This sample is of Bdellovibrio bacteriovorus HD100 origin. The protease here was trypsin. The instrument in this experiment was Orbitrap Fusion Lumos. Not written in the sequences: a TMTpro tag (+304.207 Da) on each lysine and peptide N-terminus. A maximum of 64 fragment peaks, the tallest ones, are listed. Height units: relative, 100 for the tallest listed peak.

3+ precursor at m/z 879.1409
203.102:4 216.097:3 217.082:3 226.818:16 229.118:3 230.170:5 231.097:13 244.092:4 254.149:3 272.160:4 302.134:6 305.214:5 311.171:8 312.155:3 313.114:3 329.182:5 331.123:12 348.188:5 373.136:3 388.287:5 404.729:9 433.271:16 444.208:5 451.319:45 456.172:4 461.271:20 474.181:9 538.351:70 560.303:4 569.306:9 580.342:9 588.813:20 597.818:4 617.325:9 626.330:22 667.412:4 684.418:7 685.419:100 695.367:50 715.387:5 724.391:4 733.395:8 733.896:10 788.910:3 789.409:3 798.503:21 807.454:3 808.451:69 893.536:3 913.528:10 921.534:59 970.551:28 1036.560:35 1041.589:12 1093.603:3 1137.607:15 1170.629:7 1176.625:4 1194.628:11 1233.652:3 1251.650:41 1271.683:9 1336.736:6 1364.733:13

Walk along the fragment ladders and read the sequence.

Precursor m/z 879.1409 at 3+ works out to 2634.401 Da neutral mass.

y series, read from the C-terminus, beginning at water plus a proton (19.018):
y1 451.319: +432.301 = K(+304.21)
y2 538.351: +87.032 = S
y3 685.419: +147.068 = F
y4 798.503: +113.084 = L/I
y5 913.528: +115.025 = D
y6 970.551: +57.023 = G
y7 1041.589: +71.038 = A
y8 1170.629: +129.040 = E
y9 1271.683: +101.054 = T
From the last y ion up to MH+: 1363.73 = residues left unassigned

For the b series, read from the N-terminus and start from a proton (1.007):
b1 433.271: +432.264 = Q with the terminal +304.21
b2 580.342: +147.071 = F
b3 695.367: +115.025 = D
b4 808.451: +113.084 = L/I
b5 921.534: +113.083 = L/I
b6 1036.560: +115.026 = D
b7 1137.607: +101.047 = T
b8 1194.628: +57.021 = G
b9 1251.650: +57.022 = G
b10 1364.733: +113.083 = L/I

The sequence assigned to this spectrum is QFDLIDTGGITEAGDIFSK, and its computed mass is 2634.404 Da. Caveat: nothing in these steps tells L from I.

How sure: 99%
Marked peaks:
- 685.419: y3
- 538.351: y2
- 808.451: b4
- 921.534: b5
- 695.367: b3
- 451.319: y1
- 1251.650: b9
- 1036.560: b6
- 970.551: y6
- 798.503: y4
- 433.271: b1
- 1137.607: b7
- 231.097: TE internal
- 1364.733: b10
- 1041.589: y7
- 331.123: DTGG internal
- 1194.628: b8
- 913.528: y5
- 1271.683: y9
- 580.342: b2
- 1170.629: y8
- 302.134: TEA internal
- 1336.736: a10
- 305.214: tag ion
- 329.182: TGGI internal
- 1176.625: b8-H2O
- 244.092: AGD internal
- 272.160: GIT internal
- 667.412: y3-H2O
- 203.102: TE-CO internal
- 216.097: TGG internal
- 893.536: a5
- 1233.652: b9-H2O
- 254.149: GIT-H2O internal
- 229.118: DL internal
- 217.082: DT internal
- 373.136: EAGD internal